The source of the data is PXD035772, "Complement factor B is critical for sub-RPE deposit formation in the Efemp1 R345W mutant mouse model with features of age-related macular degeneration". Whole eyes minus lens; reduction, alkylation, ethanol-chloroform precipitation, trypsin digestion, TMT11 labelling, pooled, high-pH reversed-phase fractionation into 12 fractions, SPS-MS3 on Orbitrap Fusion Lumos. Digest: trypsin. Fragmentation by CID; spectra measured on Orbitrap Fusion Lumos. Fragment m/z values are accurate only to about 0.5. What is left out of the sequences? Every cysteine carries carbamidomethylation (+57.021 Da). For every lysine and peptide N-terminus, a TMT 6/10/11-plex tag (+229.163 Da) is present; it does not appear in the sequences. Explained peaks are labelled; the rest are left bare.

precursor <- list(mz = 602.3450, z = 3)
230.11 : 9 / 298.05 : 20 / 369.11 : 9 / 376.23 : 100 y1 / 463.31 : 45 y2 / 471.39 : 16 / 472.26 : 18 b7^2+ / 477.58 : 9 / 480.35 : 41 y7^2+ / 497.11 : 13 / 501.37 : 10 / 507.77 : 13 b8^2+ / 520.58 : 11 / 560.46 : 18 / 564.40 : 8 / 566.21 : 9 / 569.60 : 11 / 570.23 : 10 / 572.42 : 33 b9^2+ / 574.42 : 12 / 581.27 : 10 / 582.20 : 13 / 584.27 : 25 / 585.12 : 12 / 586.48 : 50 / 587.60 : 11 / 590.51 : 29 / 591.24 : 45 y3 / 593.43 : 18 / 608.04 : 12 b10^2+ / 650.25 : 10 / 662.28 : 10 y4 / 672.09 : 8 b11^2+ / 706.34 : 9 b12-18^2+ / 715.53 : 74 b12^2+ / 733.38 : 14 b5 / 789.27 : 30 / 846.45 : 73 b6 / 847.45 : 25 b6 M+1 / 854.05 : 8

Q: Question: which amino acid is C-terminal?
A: K, lysine.

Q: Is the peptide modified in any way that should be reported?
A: None.

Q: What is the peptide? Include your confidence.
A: GVAFELPAEAQSK 99%